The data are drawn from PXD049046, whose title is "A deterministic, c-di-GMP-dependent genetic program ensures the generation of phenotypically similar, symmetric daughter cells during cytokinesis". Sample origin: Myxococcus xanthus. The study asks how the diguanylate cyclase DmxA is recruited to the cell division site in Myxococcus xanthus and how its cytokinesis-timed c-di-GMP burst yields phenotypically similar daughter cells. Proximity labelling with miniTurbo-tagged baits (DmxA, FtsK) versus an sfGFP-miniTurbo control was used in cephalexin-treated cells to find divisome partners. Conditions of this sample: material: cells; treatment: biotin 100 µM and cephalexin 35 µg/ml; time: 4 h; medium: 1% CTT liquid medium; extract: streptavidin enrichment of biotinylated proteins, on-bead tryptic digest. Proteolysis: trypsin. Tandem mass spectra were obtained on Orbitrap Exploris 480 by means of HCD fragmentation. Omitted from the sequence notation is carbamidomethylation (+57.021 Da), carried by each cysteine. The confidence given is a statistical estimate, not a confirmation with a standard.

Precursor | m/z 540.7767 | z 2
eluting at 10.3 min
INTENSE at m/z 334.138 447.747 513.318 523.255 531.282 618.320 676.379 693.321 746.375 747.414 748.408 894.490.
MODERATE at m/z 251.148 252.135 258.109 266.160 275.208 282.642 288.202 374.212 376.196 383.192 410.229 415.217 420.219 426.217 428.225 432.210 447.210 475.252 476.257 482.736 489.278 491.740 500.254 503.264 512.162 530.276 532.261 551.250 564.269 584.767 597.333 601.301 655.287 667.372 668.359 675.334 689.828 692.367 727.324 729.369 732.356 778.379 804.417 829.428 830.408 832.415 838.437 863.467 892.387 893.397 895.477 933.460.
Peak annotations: 275.208 = y2, 334.138 = b3, 374.212 = y6++, 447.747 = y7++, 503.264 = y8-H2O++, 513.318 = y4, 530.276 = int YTHK, 532.261 = parent-NH3++, 676.379 = y5, 747.414 = y6, 894.490 = y7
Match: GEFAYTHKK (0.99)
Elemental formula: C50H73N13O14; Calculated monoisotopic mass: 1079.5400 Da; Mass error: -1.1 ppm; Intensity explained: 35%; Bond coverage: 5 of 8; Protein's organism: Myxococcus xanthus; Precursor neutral mass: 1079.539 Da; Order not shown by the fragments: G1-E2, T6-H7